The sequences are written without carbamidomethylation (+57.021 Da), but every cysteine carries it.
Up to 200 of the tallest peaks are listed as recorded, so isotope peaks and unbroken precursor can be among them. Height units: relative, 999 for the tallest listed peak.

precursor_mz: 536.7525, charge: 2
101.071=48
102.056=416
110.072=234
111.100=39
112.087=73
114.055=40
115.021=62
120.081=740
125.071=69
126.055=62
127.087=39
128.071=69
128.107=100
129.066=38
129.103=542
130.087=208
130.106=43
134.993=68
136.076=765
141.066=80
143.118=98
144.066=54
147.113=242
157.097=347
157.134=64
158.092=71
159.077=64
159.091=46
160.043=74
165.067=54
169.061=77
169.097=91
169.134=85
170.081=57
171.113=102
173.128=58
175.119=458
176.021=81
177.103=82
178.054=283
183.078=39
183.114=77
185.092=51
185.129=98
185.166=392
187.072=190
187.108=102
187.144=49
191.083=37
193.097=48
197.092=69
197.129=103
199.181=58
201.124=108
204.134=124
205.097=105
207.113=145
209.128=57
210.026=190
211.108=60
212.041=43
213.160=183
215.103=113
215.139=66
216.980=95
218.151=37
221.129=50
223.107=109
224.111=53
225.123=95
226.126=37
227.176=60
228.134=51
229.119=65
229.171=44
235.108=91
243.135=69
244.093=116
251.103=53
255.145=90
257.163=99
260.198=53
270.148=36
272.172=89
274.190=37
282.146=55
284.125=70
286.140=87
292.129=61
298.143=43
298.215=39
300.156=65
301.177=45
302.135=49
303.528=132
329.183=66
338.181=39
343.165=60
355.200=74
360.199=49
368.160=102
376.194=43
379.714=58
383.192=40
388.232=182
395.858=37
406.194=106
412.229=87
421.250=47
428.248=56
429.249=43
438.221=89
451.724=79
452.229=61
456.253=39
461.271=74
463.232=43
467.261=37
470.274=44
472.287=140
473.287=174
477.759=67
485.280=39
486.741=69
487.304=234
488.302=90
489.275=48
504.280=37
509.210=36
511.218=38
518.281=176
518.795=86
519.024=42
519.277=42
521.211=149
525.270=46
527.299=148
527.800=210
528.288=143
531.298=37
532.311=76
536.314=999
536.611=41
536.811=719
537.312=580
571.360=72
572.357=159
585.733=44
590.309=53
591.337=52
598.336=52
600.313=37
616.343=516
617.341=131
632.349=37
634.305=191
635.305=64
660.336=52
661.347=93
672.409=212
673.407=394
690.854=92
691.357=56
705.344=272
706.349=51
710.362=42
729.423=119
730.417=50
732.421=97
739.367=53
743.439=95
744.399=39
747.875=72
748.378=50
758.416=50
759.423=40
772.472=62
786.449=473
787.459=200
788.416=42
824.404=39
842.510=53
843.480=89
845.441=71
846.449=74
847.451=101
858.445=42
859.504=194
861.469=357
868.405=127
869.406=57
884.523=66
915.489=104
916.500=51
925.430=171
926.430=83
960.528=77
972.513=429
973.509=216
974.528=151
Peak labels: 147.113 y1 +K; 204.134 y2 +G; 406.194 y4 +SN[+0.9840]; 634.305 y6 +LD; 705.344 y7 +A; 868.405 y8 +Y; 925.430 y9 +G; 205.097 b2 +FG; 368.160 b3 +Y; 129.103 y1-H2O; 130.087 y1-NH3; 187.108 y2-NH3; 302.135 y3-NH3; 177.103 a2; 292.129 internal-GYA; 300.156 internal-ALD; 120.081 imm F; 136.076 imm Y; 130.106 y1-H2O 13C; 635.305 y6 13C; 706.349 y7 13C; 869.406 y8 13C; 926.430 y9 13C
Interpretation: FGYALDSN[+0.9840]GK
Estimated probability: 95%
Elemental formula: C48H69N11O17
Calculated mass: 1071.4873 Da
Mass error: +2.9 ppm
Explained intensity: 19%
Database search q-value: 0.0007
Order not shown by the fragments: L5-D6, S7-N8

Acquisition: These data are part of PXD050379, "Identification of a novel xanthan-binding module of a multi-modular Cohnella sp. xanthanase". Taxon: Cohnella sp. Sample details: strain: 56 VKM B-36720; genome: JAZDQE000000000; material: culture supernatant (secretome); extract: in-gel tryptic digest. Protease used: trypsin. Acquisition: HCD on Q Exactive HF.